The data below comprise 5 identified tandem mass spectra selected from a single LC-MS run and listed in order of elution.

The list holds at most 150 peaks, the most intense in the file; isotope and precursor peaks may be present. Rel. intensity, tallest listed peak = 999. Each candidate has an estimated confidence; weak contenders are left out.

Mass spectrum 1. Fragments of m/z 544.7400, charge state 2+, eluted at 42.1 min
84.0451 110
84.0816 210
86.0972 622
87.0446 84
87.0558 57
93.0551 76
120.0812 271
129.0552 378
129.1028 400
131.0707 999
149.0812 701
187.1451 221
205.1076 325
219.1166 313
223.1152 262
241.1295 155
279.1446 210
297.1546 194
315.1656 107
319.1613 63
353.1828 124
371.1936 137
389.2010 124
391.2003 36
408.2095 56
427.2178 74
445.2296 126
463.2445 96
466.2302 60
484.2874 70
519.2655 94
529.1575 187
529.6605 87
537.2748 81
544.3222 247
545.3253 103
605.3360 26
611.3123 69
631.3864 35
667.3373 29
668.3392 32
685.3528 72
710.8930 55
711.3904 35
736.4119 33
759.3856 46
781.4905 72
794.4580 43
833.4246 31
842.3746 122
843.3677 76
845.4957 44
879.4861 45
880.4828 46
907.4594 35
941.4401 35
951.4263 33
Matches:
1) M[+15.9949]VFNDFDGK [90%]
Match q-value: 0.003
Protein match: Cytoadherence linked asexual protein 9 (PF3D7_0935800, Q8I2G2)
Residues: 1099-1107
Observed mass: 1087.465 Da
Fragment annotation:
319.1613: y3
466.2302: y4
842.3746: y7
941.4401: y8
129.1028: y1-H2O
219.1166: a2
84.0816: imm K-NH3
87.0558: imm N
120.0812: imm F

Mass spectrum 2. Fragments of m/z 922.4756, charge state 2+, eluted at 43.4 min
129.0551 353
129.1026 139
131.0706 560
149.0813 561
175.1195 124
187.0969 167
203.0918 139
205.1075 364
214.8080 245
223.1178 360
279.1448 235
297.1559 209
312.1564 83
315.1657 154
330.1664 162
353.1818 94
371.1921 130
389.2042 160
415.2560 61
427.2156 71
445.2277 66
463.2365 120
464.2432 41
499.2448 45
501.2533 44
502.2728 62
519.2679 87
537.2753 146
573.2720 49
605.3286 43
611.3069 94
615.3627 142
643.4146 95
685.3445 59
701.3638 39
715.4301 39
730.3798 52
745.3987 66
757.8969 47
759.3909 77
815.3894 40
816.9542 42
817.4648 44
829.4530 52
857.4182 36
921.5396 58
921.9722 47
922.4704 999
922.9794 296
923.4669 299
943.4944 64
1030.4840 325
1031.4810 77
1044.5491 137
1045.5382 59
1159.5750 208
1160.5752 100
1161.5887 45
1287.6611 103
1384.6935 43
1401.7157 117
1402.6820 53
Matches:
1) ITDINKDTNVDLNNVR [99%]
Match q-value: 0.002
Protein match: T-complex protein 1 subunit delta (PF3D7_1357800, C0H5I7)
Residues: 183-198
Observed mass: 1842.937 Da
Fragment annotation:
175.1195: y1
502.2728: y4
615.3627: y5
730.3798: y6
829.4530: y7
943.4944: y8
1044.5491: y9
1159.5750: y10
1287.6611: y11
1401.7157: y12
701.3638: y12 2+
757.8969: y13 2+
330.1664: b3
1384.6935: y12-NH3
857.4182: y15-NH3 2+
312.1564: b3-H2O
499.2448: b9-H2O 2+
297.1559: internal-TNV-H2O
315.1657: internal-TNV
1160.5752: y10 isotope
1161.5887: y10 2nd isotope

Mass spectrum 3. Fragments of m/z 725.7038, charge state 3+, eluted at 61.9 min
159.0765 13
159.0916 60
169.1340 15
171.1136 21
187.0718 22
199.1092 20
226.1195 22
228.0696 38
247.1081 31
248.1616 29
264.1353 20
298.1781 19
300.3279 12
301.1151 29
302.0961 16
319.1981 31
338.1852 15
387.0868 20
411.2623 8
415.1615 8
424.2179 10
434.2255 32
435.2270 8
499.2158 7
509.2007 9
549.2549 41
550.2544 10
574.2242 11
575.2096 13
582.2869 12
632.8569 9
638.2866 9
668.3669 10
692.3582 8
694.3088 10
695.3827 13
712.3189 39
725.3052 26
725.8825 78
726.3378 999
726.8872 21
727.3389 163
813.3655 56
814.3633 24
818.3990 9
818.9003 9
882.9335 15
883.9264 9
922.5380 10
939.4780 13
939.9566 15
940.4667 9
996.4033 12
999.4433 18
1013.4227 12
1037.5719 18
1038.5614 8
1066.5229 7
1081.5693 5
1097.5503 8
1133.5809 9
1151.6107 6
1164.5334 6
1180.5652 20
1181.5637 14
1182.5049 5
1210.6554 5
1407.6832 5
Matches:
1) TPVLEDININDNIKEEYR [90%]
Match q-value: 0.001
Protein match: Bromodomain protein, putative (PF3D7_0110500, Q8I240)
Residues: 1216-1233
Observed mass: 2174.090 Da
Fragment annotation:
338.1852: y2
1066.5229: y8
1180.5652: y9
1407.6832: y11
818.3990: y13 2+
882.9335: y14 2+
939.4780: y15 2+
199.1092: b2
298.1781: b3
411.2623: b4
171.1136: a2
818.9003: y13 2+ isotope
1181.5637: y9 isotope

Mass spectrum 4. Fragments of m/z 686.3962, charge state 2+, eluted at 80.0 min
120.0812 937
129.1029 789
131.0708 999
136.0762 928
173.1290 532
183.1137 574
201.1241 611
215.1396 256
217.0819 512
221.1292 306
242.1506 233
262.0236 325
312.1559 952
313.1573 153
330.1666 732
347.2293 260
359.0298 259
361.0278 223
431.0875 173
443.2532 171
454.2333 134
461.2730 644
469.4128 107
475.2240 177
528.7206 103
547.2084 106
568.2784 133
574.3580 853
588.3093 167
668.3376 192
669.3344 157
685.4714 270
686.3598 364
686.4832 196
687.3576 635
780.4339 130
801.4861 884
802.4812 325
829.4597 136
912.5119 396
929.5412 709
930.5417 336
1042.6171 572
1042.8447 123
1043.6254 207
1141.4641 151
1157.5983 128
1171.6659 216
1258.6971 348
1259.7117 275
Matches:
1) ISELQNIINSLK [99%]
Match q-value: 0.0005
Protein match: K Homology domain-containing protein (PF3D7_1359600, A0A5K1K8U0)
Residues: 1745-1756
Observed mass: 1370.778 Da
Fragment annotation:
347.2293: y3
461.2730: y4
574.3580: y5
801.4861: y7
929.5412: y8
1042.6171: y9
1171.6659: y10
1258.6971: y11
201.1241: b2
330.1666: b3
443.2532: b4
129.1029: y1-H2O
912.5119: y8-NH3
183.1137: b2-H2O
312.1559: b3-H2O
780.4339: b7-H2O
173.1290: a2
217.0819: internal-SE
242.1506: internal-LQ
313.1573: b3-H2O isotope
930.5417: y8 isotope
1043.6254: y9 isotope

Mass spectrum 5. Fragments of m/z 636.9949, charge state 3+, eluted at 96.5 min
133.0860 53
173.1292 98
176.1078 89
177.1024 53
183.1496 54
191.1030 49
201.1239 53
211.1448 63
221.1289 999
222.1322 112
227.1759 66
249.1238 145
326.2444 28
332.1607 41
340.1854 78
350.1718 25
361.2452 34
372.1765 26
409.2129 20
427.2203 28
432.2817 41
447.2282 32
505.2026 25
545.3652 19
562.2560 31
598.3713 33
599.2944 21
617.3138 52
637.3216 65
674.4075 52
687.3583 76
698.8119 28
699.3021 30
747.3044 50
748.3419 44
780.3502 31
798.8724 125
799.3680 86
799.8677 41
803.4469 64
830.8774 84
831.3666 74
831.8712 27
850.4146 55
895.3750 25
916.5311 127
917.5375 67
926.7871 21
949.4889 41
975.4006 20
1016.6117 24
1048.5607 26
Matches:
1) NENFQNFVLEEIATIK [90%]
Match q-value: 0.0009
Protein match: Filament assembling protein, putative (PF3D7_0803200, Q8IAN2)
Residues: 675-690
Observed mass: 1907.963 Da
Fragment annotation:
361.2452: y3
432.2817: y4
545.3652: y5
674.4075: y6
803.4469: y7
916.5311: y8
505.2026: b4
747.3044: b6
917.5375: y8 isotope

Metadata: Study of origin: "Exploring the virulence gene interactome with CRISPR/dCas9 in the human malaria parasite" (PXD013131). The material is from Plasmodium falciparum 3D7. Formaldehyde cross-linked ring-stage parasites, nuclear chromatin sonicated, anti-HA immunoprecipitation of dCas9-3HA, on-bead trypsin/LysC digestion, C18 StageTip desalting; nanoLC-MS/MS data-dependent label-free on Q Exactive HF-X. Proteins were proteolysed with trypsin. Instrument and fragmentation method: Q Exactive HF-X, HCD.